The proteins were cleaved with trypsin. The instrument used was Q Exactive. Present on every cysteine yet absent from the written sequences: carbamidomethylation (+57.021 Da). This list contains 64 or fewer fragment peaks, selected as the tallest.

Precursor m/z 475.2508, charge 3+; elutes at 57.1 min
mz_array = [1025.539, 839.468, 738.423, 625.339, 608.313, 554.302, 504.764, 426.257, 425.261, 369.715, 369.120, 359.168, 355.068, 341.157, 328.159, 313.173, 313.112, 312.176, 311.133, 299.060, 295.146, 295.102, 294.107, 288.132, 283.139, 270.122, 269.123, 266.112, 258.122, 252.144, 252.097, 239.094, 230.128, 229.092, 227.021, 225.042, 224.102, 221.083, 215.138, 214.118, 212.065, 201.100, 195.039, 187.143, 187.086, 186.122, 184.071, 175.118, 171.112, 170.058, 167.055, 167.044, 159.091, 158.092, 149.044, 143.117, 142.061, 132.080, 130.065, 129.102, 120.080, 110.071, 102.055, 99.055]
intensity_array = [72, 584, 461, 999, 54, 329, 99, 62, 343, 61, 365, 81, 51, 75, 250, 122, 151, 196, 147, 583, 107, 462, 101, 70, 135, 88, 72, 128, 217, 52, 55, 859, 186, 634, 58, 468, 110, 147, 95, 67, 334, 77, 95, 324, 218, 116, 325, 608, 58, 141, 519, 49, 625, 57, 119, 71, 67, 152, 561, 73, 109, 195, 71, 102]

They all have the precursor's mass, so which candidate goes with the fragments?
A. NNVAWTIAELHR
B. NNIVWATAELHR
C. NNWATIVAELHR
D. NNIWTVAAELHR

A. The b and y ions that match come to 12 for A, 7 for B, 7 for C and 7 for D.

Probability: 0.99
Peak assignments: 102.06: immonium E | 110.07: immonium H | 143.12: internal VA-CO | 158.09: y1-NH3 | 159.09: immonium W | 171.11: internal VA | 175.12: y1 | 186.12: internal NV-CO | 187.14: internal TI-CO | 201.10: a2 | 212.07: b2-NH3 | 214.12: internal NV | 215.14: internal TI | 229.09: b2 | 230.13: internal AW-CO | 258.12: internal AW | 270.12: internal WT-H2O | 288.13: internal WT | 311.13: b3-NH3 | 312.18: y2 | 313.17: y5^2 | 328.16: b3 | 341.16: internal AWT-H2O | 359.17: internal AWT | 369.72: y6^2 | 425.26: y3 | 504.76: y8-NH3^2 | 554.30: y4 | 608.31: y5-NH3 | 625.34: y5 | 738.42: y6 | 839.47: y7 | 1025.54: y8